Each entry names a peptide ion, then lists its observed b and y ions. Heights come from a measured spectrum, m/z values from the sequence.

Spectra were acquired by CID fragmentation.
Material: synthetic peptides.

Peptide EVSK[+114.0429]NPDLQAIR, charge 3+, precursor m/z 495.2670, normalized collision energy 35
- 175.119 (6) y1
- 229.118 (3) b2
- 244.153 (5) y4^2
- 288.203 (14) y2
- 300.695 (10) y5^2
- 359.240 (50) y3
- 385.196 (3) b6^2
- 406.735 (100) y7^2
- 442.709 (3) b7^2
- 463.756 (73) y8^2
- 487.299 (40) y4
- 563.280 (2) b9^2
- 584.825 (8) y9^2
- 598.799 (1) b10^2
- 600.383 (32) y5
- 628.341 (28) y10^2
- 655.341 (14) b11^2
- 672.331 (2) b5
- 715.410 (3) y6
- 769.384 (1) b6
- 812.462 (4) y7

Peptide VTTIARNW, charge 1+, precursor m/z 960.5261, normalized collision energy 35
- 302.171 (4) b3
- 415.255 (7) b4
- 475.241 (7) y3
- 486.292 (9) b5
- 546.278 (9) y4
- 642.393 (100) b6
- 659.362 (26) y5
- 756.436 (85) b7
- 760.410 (11) y6
- 861.458 (4) y7

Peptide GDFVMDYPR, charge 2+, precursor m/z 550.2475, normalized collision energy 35
- 175.119 (2) y1
- 272.172 (17) y2
- 320.124 (20) b3
- 419.193 (32) b4
- 435.235 (44) y3
- 464.223 (30) y7^2
- 665.260 (13) b6
- 681.302 (100) y5
- 780.371 (23) y6
- 828.323 (16) b7
- 927.439 (2) y7

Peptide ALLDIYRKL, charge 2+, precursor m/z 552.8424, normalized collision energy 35
- 185.128 (14) b2
- 260.197 (3) y2
- 298.213 (6) b3
- 346.726 (10) y5^2
- 404.240 (12) y6^2
- 413.239 (21) b4
- 416.298 (10) y3
- 423.248 (2) b7^2
- 460.782 (100) y7^2
- 487.295 (4) b8^2
- 517.324 (20) y8^2
- 526.324 (8) b5
- 579.361 (41) y4
- 689.387 (4) b6
- 692.445 (34) y5
- 807.472 (54) y6
- 845.488 (12) b7
- 920.556 (32) y7
- 973.583 (3) b8

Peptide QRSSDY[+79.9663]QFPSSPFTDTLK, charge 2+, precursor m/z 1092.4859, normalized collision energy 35
- 361.245 (30) y3
- 372.199 (4) b3
- 459.231 (3) b4
- 476.271 (7) y4
- 498.256 (3) y9^2
- 546.782 (3) y10^2
- 574.258 (8) b5
- 577.319 (16) y5
- 595.237 (2) b9^2
- 620.316 (1) y11^2
- 638.753 (2) b10^2
- 682.269 (3) b11^2
- 684.346 (3) y12^2
- 724.388 (6) y6
- 730.796 (6) b12^2
- 804.330 (3) b13^2
- 805.861 (4) y13^2
- 817.288 (4) b6
- 821.440 (83) y7
- 854.854 (4) b14^2
- 863.374 (3) y14^2
- 908.472 (38) y8
- 912.367 (5) b15^2
- 945.346 (20) b7
- 995.504 (32) y9
- 1019.433 (35) b17^2
- 1028.457 (78) y17^2
- 1092.557 (52) y10
- 1189.467 (7) b9
- 1239.626 (46) y11
- 1276.499 (2) b10
- 1367.684 (8) y12
- 1607.653 (1) b13
- 1610.714 (100) y13
- 1708.700 (3) b14
- 1725.741 (7) y14
- 1812.773 (3) y15
- 1823.727 (2) b15
- 1899.805 (13) y16
- 1924.775 (2) b16